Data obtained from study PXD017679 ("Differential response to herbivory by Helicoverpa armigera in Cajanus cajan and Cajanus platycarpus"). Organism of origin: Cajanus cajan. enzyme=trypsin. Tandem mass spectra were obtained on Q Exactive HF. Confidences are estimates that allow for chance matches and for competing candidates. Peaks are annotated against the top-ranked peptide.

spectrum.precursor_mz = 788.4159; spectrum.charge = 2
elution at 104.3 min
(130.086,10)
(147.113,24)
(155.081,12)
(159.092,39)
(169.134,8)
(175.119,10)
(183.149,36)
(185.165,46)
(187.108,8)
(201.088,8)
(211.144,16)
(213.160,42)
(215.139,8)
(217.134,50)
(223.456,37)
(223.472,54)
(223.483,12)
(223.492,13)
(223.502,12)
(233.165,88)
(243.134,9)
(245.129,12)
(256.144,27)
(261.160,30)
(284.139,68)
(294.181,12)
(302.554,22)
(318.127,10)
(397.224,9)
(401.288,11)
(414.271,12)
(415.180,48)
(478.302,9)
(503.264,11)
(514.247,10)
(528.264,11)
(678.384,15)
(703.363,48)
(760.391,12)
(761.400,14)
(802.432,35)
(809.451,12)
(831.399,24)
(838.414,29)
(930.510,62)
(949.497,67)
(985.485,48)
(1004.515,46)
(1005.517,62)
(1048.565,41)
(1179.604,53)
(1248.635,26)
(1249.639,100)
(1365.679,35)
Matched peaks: y1 = 147.11, y6 = 703.36, y7 = 802.43, y8 = 949.50, y9 = 1048.57, y10 = 1179.60, y11 = 1365.68, b2 = 211.14, b3 = 397.22, b4 = 528.26, y1-NH3 = 130.09, a2 = 183.15, internal PWM = 415.18, internal PWMV = 514.25, immonium W = 159.09
Call: IPWMVFVGEQEIK
Probability correct: 0.99
Elemental formula: C75H114N16O19S | Mass error: +0.4 ppm | Matched intensity: 31% | Bond coverage: 7 of 12 | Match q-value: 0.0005 | Protein: Histidine--tRNA ligase, cytoplasmic (KK1_016029, A0A151T3C3) | Measured neutral mass: 1574.817 Da | Order not fixed by the main ion series: I1-P2, G8-I12